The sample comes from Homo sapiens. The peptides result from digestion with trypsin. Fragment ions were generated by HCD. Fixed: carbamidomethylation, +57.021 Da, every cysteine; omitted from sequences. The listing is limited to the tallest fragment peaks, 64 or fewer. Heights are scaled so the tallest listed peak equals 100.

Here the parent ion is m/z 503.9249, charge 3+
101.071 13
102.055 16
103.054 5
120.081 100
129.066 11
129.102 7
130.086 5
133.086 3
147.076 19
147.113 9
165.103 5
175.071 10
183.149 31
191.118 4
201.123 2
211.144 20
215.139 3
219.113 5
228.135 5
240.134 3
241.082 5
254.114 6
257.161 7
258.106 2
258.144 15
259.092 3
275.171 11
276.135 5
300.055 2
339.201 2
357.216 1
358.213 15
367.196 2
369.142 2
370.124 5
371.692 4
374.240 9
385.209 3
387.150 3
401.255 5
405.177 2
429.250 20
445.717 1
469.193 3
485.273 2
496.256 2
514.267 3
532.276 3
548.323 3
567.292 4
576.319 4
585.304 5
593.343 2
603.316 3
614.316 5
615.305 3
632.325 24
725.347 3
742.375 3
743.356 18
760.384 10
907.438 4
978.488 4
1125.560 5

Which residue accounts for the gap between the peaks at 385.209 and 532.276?
A gap of 147.067 fits phenylalanine (F), residue mass 147.068.

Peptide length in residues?
Its length is 13 residues.

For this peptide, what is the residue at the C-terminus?
K, that is, lysine.

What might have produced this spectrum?
SSPIFAFQEEVQK - 99%

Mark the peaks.
147.11 [y1]; 275.17 [y2]; 374.24 [y3]; 632.33 [y5]; 760.38 [y6]; 978.49 [y8]; 1125.56 [y9]; 175.07 [b2]; 385.21 [b4]; 532.28 [b5]; 603.32 [b6]; 129.10 [y1-H2O]; 130.09 [y1-NH3]; 257.16 [y2-H2O]; 258.14 [y2-NH3]; 357.22 [y3-NH3]; 485.27 [y4-H2O]; 614.32 [y5-H2O]; 615.31 [y5-NH3]; 742.38 [y6-H2O]; 743.36 [y6-NH3]; 371.69 [y6-H2O++]; 445.72 [y7-NH3++]; 254.11 [b3-H2O]; 367.20 [b4-H2O]; 514.27 [b5-H2O]; 585.30 [b6-H2O]; 147.08 [a2]; 183.15 [int PI-CO]; 191.12 [int FA-CO]; 211.14 [int PI]; 219.11 [int FA]; 228.14 [int VQ]; 241.08 [int EE-H2O]; 259.09 [int EE]; 276.14 [int FQ]; 358.21 [int PIF]; 369.14 [int QEE-H2O]; 387.15 [int QEE]; 405.18 [int FQE]; 429.25 [int PIFA]; 576.32 [int PIFAF]; 101.07 [immonium Q]; 102.06 [immonium E]; 120.08 [immonium F]

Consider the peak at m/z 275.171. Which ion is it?
You are looking at y2 at m/z 275.171, which corresponds to the last 2 residues (QK), charge 1+.

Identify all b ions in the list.
b2, b4, b5 and b6.